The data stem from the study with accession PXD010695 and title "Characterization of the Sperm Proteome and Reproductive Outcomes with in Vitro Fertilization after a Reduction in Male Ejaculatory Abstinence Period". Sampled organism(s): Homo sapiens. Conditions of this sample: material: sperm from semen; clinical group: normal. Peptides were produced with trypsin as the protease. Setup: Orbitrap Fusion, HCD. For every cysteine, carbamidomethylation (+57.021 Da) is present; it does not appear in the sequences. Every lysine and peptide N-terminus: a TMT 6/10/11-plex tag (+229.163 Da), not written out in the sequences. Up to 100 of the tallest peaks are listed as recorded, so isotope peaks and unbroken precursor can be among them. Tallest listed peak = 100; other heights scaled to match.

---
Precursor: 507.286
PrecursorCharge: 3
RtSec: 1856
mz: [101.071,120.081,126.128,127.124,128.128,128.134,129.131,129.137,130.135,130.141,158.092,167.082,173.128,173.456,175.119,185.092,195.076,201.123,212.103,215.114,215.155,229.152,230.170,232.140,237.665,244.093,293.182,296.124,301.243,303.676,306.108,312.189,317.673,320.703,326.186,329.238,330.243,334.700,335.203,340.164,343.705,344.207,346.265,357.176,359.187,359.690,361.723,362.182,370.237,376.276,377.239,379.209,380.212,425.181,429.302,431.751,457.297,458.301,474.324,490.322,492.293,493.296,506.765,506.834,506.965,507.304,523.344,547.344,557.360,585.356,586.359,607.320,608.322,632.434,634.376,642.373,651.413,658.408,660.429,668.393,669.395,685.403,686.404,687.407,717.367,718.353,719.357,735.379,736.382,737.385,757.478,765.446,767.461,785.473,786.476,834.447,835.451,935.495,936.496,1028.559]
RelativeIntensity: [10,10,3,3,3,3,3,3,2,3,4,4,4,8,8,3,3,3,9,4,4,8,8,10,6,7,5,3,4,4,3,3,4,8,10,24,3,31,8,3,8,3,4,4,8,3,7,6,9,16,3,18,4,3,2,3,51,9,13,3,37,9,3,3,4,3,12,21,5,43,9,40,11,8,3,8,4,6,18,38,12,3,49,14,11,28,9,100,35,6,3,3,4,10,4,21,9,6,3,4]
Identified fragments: y1 175.119, y2 232.140, y3 379.209, y4 492.293, y5 607.320, y6 735.379, y7 834.447, y8 935.495, b1 329.238, b2 457.297, b3 585.356, b4 686.404, b5 785.473, b7 1028.559, y1-NH3 158.092, y2-NH3 215.114, y3-NH3 362.182, y6-H2O 717.367, y6-NH3 718.353, y6-H2O^2 359.187, b4-H2O 668.393, b5-H2O 767.461, a1 301.243, a2 429.302, a3 557.360, a4 658.408, a5 757.478, int(TV-CO) 173.128, int(TV) 201.123, int(QD) 244.093, int(QDL) 357.176, immonium Q 101.071, immonium F 120.081, cleaved tag 230.170, reporter ion 126.128, reporter ion 127.124, reporter ion 128.128, reporter ion 128.134, reporter ion 129.131, reporter ion 129.137, reporter ion 130.135, reporter ion 130.141, b1 M+1 330.243, y6-H2O^2 M+1 359.690, y3 M+1 380.212, b2 M+1 458.301, y4 M+1 493.296, b3 M+1 586.359, y5 M+1 608.322, b4-H2O M+1 669.395, b4 M+1 687.407, y6-NH3 M+1 719.357, y6 M+1 736.382, y6 M+2 737.385, b5 M+1 786.476, y7 M+1 835.451, y8 M+1 936.496
Best candidate: VQQTVQDLFGR
Reliability: 0.99
Could also be: none in contention
Elemental formula: C64[13C]4H111N18[15N]O20 | Cleavages seen: 10 of 10 | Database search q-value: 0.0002 | From protein: Stress-70 protein, mitochondrial (HSPA9, P38646)